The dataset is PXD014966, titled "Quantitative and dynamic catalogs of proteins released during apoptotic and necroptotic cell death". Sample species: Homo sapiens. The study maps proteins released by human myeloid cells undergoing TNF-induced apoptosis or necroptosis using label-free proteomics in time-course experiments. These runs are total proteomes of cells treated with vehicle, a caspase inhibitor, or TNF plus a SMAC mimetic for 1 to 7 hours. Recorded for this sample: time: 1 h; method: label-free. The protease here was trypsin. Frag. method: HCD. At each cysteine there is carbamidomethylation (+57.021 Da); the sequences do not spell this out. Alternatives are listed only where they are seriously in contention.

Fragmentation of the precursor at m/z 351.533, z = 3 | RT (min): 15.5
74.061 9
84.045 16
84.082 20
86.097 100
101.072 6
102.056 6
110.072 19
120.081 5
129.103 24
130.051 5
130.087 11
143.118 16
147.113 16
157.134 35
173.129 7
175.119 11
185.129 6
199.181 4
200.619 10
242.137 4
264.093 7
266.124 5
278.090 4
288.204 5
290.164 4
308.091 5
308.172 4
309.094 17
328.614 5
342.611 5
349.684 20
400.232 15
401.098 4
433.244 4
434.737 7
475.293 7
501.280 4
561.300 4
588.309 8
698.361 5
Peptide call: ALGIHQTGQK
Match confidence: secure
Could also be: none
PTMs: none | Share of listed intensity explained: 66% | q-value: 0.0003 | Species: Homo sapiens | Observed mass: 1051.577 Da | Stretches of unproven order: A1-L2, G3-I4, T7-Q9
Marked peaks:
147.113,y1 +K
74.061,y1 2+
433.244,y4 +TGQ
561.300,y5 +Q
698.361,y6 +H
349.684,y6 2+
434.737,y8 2+ +GI
185.129,b2 +AL
129.103,y1-H2O
130.087,y1-NH3
157.134,a2
266.124,internal HQ
308.172,internal GIH
84.045,imm Q-NH3
84.082,imm K-NH3
86.097,imm L/I
101.072,imm Q
110.072,imm H